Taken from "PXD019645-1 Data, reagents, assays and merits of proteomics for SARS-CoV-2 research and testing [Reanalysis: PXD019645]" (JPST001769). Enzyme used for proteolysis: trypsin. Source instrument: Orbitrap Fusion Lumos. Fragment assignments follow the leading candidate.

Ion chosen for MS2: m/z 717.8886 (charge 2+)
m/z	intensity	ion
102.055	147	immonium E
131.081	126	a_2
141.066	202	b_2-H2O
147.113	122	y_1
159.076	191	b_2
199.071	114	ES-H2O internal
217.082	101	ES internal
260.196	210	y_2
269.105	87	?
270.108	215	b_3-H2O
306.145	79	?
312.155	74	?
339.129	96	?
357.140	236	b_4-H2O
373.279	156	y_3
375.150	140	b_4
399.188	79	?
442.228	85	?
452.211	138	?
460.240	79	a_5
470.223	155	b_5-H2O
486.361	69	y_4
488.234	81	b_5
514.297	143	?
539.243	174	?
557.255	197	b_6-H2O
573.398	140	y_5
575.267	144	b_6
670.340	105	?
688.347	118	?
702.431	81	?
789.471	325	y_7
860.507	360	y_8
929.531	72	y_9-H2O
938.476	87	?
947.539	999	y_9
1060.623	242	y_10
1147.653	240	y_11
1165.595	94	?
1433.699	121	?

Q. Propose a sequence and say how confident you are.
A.
#1 GTESLSASESLILK, probability 99%

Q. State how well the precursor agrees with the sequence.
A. m/z (calc) = 717.8879; error = +0.9 ppm.